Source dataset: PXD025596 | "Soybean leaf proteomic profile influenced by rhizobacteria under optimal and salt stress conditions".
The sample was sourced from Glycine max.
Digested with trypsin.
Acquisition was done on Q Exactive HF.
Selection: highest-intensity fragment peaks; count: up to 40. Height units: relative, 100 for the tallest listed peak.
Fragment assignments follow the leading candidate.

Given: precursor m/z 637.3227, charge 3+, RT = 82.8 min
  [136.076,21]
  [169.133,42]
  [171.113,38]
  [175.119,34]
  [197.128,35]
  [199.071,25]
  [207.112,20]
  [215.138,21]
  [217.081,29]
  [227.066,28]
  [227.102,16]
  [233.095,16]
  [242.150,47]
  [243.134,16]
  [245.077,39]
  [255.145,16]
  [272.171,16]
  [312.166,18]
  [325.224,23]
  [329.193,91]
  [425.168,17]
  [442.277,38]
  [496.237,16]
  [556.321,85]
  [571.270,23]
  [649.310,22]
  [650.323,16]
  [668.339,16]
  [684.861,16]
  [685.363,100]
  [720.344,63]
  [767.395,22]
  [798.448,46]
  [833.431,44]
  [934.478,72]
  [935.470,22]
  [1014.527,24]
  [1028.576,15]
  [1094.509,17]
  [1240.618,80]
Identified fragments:
175.12	y1 +R
272.17	y2 +P
329.19	y3 +G
442.28	y4 +L
556.32	y5 +N
685.36	y6 +E
798.45	y7 +L
1014.53	y9 +SE
1240.62	y11 +PE
684.86	y12(2+) +K
245.08	b2 +ED
767.40	b7
255.15	y2-NH3
312.17	y3-NH3
668.34	y6-NH3
227.07	b2-H2O
425.17	b4-H2O
1094.51	b10-H2O
217.08	a2
169.13	internal PV-CO
171.11	internal LG
197.13	internal PV
215.14	internal EL-CO
227.10	internal PE
243.13	internal EL
325.22	internal PVK
Sequence: EDTPVKPESELENLGPR, 99%
Mods: none
Molecular formula: C81H132N22O31
Calculated monoisotopic mass: 1908.9429 Da
Intensity explained: 69%
Bond coverage: 12 of 16
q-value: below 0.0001
Source protein: Rubredoxin-like domain-containing protein (LOC100306607, A0A0R0KZ92)
Organism: Glycine max